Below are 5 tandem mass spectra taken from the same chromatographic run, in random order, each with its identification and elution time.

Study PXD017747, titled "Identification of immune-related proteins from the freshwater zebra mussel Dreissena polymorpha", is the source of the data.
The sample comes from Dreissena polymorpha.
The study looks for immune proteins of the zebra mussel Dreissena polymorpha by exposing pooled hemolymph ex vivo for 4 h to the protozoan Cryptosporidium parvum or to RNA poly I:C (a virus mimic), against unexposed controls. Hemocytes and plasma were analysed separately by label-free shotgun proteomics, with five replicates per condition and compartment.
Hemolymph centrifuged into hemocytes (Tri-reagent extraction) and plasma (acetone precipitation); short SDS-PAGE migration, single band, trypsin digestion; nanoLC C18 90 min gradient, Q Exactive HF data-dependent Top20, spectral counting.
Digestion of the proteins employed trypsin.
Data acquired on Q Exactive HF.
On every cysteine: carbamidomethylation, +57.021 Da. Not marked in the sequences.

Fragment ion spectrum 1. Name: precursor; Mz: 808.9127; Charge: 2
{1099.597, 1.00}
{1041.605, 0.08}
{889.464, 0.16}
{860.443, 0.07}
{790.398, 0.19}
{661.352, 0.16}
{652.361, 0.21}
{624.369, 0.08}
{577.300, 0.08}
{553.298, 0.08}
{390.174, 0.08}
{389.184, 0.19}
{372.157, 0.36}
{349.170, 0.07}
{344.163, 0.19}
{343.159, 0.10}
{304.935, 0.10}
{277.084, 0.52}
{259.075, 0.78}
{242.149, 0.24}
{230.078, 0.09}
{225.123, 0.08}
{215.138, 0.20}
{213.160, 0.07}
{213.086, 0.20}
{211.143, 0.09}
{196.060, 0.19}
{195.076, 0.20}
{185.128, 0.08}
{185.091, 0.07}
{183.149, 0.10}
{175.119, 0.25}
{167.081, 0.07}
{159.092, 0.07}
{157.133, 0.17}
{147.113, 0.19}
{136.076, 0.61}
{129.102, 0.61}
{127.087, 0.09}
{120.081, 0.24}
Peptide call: EM[+15.9949]LQPLVENVVSDK, 99%
Fragment annotation:
{1099.597, 1.00} (y10)
{1041.605, 0.08} (?)
{889.464, 0.16} (y8)
{860.443, 0.07} (?)
{790.398, 0.19} (y7)
{661.352, 0.16} (y6)
{652.361, 0.21} (internal-PLVENV)
{624.369, 0.08} (?)
{577.300, 0.08} (?)
{553.298, 0.08} (internal-PLVEN)
{390.174, 0.08} (b3)
{389.184, 0.19} (internal-M[+15.9949]LQ)
{372.157, 0.36} (b3-H2O)
{349.170, 0.07} (y3)
{344.163, 0.19} (?)
{343.159, 0.10} (internal-VEN)
{304.935, 0.10} (?)
{277.084, 0.52} (b2)
{259.075, 0.78} (b2-H2O)
{242.149, 0.24} (internal-LQ)
{230.078, 0.09} (?)
{225.123, 0.08} (?)
{215.138, 0.20} (?)
{213.160, 0.07} (internal-LV)
{213.086, 0.20} (b2-CH4SO)
{211.143, 0.09} (internal-PL)
{196.060, 0.19} (?)
{195.076, 0.20} (?)
{185.128, 0.08} (?)
{185.091, 0.07} (?)
{183.149, 0.10} (internal-PL-CO)
{175.119, 0.25} (?)
{167.081, 0.07} (?)
{159.092, 0.07} (?)
{157.133, 0.17} (?)
{147.113, 0.19} (y1)
{136.076, 0.61} (?)
{129.102, 0.61} (y1-H2O)
{127.087, 0.09} (?)
{120.081, 0.24} (?)
tR = 62.9 min

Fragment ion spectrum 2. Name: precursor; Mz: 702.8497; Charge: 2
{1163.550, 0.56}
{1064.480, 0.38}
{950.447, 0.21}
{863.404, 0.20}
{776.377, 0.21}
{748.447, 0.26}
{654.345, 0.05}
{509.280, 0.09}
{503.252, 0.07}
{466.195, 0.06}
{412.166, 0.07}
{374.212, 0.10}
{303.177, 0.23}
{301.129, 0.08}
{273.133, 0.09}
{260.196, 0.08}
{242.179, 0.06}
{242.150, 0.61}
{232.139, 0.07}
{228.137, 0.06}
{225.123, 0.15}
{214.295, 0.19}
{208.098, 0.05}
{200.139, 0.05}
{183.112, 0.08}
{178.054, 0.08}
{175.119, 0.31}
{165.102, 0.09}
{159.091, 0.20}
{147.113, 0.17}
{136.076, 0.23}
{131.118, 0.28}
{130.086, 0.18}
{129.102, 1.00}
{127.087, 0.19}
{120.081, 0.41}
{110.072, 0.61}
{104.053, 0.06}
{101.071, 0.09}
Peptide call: IQVNSSCLEAAGR, 99%
Fragment annotation:
{1163.550, 0.56} (y11)
{1064.480, 0.38} (y10)
{950.447, 0.21} (?)
{863.404, 0.20} (y8)
{776.377, 0.21} (y7)
{748.447, 0.26} (?)
{654.345, 0.05} (?)
{509.280, 0.09} (?)
{503.252, 0.07} (?)
{466.195, 0.06} (?)
{412.166, 0.07} (?)
{374.212, 0.10} (y4)
{303.177, 0.23} (y3)
{301.129, 0.08} (?)
{273.133, 0.09} (?)
{260.196, 0.08} (?)
{242.179, 0.06} (?)
{242.150, 0.61} (b2)
{232.139, 0.07} (y2)
{228.137, 0.06} (?)
{225.123, 0.15} (b2-NH3)
{214.295, 0.19} (?)
{208.098, 0.05} (?)
{200.139, 0.05} (?)
{183.112, 0.08} (?)
{178.054, 0.08} (?)
{175.119, 0.31} (y1)
{165.102, 0.09} (?)
{159.091, 0.20} (?)
{147.113, 0.17} (?)
{136.076, 0.23} (?)
{131.118, 0.28} (?)
{130.086, 0.18} (?)
{129.102, 1.00} (?)
{127.087, 0.19} (?)
{120.081, 0.41} (?)
{110.072, 0.61} (?)
{104.053, 0.06} (?)
{101.071, 0.09} (imm(Q))
tR = 41.9 min

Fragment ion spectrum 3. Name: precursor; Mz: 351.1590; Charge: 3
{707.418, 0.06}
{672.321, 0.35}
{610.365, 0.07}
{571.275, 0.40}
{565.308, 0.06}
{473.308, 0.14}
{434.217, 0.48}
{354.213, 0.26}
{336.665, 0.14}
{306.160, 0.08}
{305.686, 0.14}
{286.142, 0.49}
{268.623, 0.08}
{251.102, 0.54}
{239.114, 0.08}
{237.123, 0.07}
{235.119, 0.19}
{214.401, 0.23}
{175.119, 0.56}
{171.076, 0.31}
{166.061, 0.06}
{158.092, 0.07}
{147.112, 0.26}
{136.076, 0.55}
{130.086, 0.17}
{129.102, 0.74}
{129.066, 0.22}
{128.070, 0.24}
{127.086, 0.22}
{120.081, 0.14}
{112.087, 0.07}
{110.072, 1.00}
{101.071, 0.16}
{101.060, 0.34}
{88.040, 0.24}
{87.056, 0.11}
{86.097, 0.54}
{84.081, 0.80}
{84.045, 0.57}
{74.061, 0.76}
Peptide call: TDYTHQMR, 99%
Fragment annotation:
{707.418, 0.06} (?)
{672.321, 0.35} (y5)
{610.365, 0.07} (?)
{571.275, 0.40} (y4)
{565.308, 0.06} (?)
{473.308, 0.14} (?)
{434.217, 0.48} (y3)
{354.213, 0.26} (?)
{336.665, 0.14} (y5++)
{306.160, 0.08} (y2)
{305.686, 0.14} (?)
{286.142, 0.49} (y4++)
{268.623, 0.08} (?)
{251.102, 0.54} (?)
{239.114, 0.08} (internal-TH)
{237.123, 0.07} (?)
{235.119, 0.19} (?)
{214.401, 0.23} (?)
{175.119, 0.56} (y1)
{171.076, 0.31} (?)
{166.061, 0.06} (?)
{158.092, 0.07} (y1-NH3)
{147.112, 0.26} (?)
{136.076, 0.55} (imm(Y))
{130.086, 0.17} (?)
{129.102, 0.74} (?)
{129.066, 0.22} (?)
{128.070, 0.24} (?)
{127.086, 0.22} (?)
{120.081, 0.14} (?)
{112.087, 0.07} (imm(R-NH3))
{110.072, 1.00} (imm(H))
{101.071, 0.16} (imm(Q))
{101.060, 0.34} (?)
{88.040, 0.24} (imm(D))
{87.056, 0.11} (?)
{86.097, 0.54} (?)
{84.081, 0.80} (?)
{84.045, 0.57} (imm(Q-NH3))
{74.061, 0.76} (a1)
tR = 18.0 min

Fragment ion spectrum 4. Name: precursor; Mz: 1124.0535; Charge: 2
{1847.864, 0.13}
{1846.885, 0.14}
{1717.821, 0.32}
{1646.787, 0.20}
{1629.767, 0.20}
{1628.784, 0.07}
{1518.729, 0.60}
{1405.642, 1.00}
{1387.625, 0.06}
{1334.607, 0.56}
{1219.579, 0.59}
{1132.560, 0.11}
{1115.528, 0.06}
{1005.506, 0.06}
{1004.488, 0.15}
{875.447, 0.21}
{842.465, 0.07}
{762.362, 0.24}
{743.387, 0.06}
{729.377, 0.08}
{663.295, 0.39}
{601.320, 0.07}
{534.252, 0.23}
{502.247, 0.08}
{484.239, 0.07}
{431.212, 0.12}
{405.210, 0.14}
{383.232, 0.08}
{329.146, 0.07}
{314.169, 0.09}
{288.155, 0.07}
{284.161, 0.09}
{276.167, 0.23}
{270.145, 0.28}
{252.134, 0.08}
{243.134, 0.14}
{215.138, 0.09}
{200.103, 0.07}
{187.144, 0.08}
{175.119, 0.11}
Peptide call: VSTLEAQLADSQELVEEETR, 99%
Fragment annotation:
{1847.864, 0.13} (?)
{1846.885, 0.14} (?)
{1717.821, 0.32} (y15)
{1646.787, 0.20} (y14)
{1629.767, 0.20} (y14-NH3)
{1628.784, 0.07} (y14-H2O)
{1518.729, 0.60} (y13)
{1405.642, 1.00} (y12)
{1387.625, 0.06} (y12-H2O)
{1334.607, 0.56} (y11)
{1219.579, 0.59} (y10)
{1132.560, 0.11} (?)
{1115.528, 0.06} (?)
{1005.506, 0.06} (?)
{1004.488, 0.15} (y8)
{875.447, 0.21} (y7)
{842.465, 0.07} (b8)
{762.362, 0.24} (y6)
{743.387, 0.06} (?)
{729.377, 0.08} (b7)
{663.295, 0.39} (y5)
{601.320, 0.07} (b6)
{534.252, 0.23} (y4)
{502.247, 0.08} (?)
{484.239, 0.07} (?)
{431.212, 0.12} (internal-STLE)
{405.210, 0.14} (y3)
{383.232, 0.08} (b4-H2O)
{329.146, 0.07} (internal-EAQ)
{314.169, 0.09} (internal-LEA)
{288.155, 0.07} (b3)
{284.161, 0.09} (?)
{276.167, 0.23} (y2)
{270.145, 0.28} (b3-H2O)
{252.134, 0.08} (?)
{243.134, 0.14} (internal-LE)
{215.138, 0.09} (internal-TL)
{200.103, 0.07} (internal-AQ)
{187.144, 0.08} (internal-TL-CO)
{175.119, 0.11} (y1)
tR = 76.1 min

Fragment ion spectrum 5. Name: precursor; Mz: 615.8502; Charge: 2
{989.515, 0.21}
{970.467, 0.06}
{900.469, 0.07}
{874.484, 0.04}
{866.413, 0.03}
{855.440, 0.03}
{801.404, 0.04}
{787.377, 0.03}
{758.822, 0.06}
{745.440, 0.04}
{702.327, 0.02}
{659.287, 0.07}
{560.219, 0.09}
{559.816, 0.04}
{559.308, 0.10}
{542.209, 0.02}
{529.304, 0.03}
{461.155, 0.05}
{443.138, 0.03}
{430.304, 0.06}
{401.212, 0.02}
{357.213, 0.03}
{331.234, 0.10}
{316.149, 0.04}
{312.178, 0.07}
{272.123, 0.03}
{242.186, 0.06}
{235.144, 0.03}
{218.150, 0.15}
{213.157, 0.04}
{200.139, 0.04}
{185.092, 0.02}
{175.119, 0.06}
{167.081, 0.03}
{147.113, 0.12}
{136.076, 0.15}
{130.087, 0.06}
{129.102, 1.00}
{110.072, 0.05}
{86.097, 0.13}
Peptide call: LKDESEVVIAK, 99%
Fragment annotation:
{989.515, 0.21} (y9)
{970.467, 0.06} (?)
{900.469, 0.07} (b8)
{874.484, 0.04} (y8)
{866.413, 0.03} (?)
{855.440, 0.03} (?)
{801.404, 0.04} (b7)
{787.377, 0.03} (?)
{758.822, 0.06} (?)
{745.440, 0.04} (y7)
{702.327, 0.02} (b6)
{659.287, 0.07} (?)
{560.219, 0.09} (?)
{559.816, 0.04} (?)
{559.308, 0.10} (y10++)
{542.209, 0.02} (?)
{529.304, 0.03} (?)
{461.155, 0.05} (internal-DESE)
{443.138, 0.03} (?)
{430.304, 0.06} (y4)
{401.212, 0.02} (?)
{357.213, 0.03} (b3)
{331.234, 0.10} (y3)
{316.149, 0.04} (internal-SEV)
{312.178, 0.07} (?)
{272.123, 0.03} (?)
{242.186, 0.06} (b2)
{235.144, 0.03} (?)
{218.150, 0.15} (y2)
{213.157, 0.04} (?)
{200.139, 0.04} (y2-H2O)
{185.092, 0.02} (?)
{175.119, 0.06} (?)
{167.081, 0.03} (?)
{147.113, 0.12} (y1)
{136.076, 0.15} (?)
{130.087, 0.06} (y1-NH3)
{129.102, 1.00} (y1-H2O)
{110.072, 0.05} (?)
{86.097, 0.13} (imm(L/I))
tR = 29.2 min